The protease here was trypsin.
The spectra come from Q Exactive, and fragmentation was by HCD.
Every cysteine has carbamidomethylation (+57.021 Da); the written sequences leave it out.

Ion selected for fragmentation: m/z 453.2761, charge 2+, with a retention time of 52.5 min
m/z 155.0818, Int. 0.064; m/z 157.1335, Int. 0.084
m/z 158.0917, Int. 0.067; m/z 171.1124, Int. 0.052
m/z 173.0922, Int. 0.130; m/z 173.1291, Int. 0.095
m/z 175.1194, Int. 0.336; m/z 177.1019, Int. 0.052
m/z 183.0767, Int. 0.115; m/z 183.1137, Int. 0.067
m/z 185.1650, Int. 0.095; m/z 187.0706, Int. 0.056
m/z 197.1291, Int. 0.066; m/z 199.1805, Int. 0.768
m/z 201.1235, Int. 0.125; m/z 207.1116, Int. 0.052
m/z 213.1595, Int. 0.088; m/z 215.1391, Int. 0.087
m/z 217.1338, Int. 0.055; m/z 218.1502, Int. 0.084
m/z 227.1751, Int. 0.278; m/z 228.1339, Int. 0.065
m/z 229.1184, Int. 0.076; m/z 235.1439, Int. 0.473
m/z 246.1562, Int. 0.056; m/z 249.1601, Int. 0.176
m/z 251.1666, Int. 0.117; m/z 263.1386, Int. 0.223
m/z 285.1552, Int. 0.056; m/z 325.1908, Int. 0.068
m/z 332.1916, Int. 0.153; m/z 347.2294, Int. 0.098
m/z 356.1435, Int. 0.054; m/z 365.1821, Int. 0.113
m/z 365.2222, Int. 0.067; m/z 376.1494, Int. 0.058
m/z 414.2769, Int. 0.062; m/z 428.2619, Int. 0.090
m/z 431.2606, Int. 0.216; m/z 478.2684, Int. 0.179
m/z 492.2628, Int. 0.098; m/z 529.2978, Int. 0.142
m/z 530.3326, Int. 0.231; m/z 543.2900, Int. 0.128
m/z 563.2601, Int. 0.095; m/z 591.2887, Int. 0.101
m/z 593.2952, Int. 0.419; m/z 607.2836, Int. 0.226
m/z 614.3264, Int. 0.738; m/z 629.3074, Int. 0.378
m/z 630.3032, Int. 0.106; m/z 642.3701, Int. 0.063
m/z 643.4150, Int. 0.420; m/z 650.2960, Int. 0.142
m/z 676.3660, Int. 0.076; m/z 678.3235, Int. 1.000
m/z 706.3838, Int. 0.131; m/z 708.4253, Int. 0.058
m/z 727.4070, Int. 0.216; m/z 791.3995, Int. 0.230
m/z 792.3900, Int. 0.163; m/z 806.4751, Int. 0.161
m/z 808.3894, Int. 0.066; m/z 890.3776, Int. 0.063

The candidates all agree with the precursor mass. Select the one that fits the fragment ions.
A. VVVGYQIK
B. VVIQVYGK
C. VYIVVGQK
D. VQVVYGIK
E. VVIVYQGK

The answer is VYIVVGQK, option C.

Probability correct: 99%
Assignments: 235.1439 (a2), 263.1386 (b2), 332.1916 (y3), 431.2606 (y4), 530.3326 (y5), 643.4150 (y6), 806.4751 (y7)